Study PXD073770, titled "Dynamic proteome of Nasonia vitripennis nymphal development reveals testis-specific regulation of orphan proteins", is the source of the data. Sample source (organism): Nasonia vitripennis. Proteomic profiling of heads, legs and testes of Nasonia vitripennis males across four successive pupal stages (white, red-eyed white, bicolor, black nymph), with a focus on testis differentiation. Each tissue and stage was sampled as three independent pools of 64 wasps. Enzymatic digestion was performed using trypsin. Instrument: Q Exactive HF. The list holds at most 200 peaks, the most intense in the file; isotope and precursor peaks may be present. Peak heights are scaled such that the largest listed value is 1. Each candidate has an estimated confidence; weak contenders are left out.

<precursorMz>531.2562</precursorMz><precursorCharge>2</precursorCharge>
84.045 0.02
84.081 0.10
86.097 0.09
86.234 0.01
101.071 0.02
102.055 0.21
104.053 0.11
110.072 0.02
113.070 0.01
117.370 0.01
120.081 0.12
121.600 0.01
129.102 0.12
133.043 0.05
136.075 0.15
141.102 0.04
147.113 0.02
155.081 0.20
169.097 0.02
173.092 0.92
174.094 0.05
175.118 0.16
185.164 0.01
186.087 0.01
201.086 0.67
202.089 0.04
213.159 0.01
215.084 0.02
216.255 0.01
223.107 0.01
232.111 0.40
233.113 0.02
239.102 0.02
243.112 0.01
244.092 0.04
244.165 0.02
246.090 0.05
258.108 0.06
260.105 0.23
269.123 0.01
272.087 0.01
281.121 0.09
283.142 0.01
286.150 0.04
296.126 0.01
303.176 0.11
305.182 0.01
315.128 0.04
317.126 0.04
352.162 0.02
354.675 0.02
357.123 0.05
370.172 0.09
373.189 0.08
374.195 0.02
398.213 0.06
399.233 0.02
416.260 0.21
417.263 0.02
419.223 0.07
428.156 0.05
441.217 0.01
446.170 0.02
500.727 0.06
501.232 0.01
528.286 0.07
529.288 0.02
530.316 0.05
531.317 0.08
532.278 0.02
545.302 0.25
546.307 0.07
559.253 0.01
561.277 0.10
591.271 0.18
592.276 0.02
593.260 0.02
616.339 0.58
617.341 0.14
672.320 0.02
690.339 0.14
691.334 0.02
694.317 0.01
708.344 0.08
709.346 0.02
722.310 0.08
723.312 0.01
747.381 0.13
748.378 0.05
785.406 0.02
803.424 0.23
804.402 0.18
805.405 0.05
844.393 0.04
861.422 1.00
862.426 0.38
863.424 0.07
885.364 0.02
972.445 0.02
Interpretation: AEGGMAEIQR, 0.99
PTMs: none | Calculated monoisotopic mass: 1060.4971 Da | Explained intensity: 62% | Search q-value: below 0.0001 | Organism: Nasonia vitripennis | Precursor neutral mass: 1060.498 Da | Order not shown by the fragments: A1-E2
Ions assigned:
ion	m/z
Imm-E-H2O	84.045
Imm-L/I	86.097
Imm-Q	101.071
Imm-E	102.055
Imm-M	104.053
a2	173.092
a2 M+1	174.094
y1	175.118
b2	201.086
b2 M+1	202.089
EGG internal	244.092
GGM internal	246.090
b3	258.108
y2-NH3	286.150
y2	303.176
b4	315.128
GGMA internal	317.126
y3-NH3	399.233
y3	416.260
y3 M+1	417.263
b5-H2O	428.156
b5	446.170
y4	545.302
y4 M+1	546.307
y5	616.339
y5 M+1	617.341
y6	747.381
y7	804.402
y7 M+1	805.405
y8-NH3	844.393
y8	861.422
y8 M+1	862.426
y8 M+2	863.424
y9-H2O	972.445
Looks chimeric with: C(cam)VLVGDGGTGK [z=2] - y1 147.113, b2 260.105, y3 305.182, b3 373.189, y5 419.223, y7 591.271, y8 690.339, y9 803.424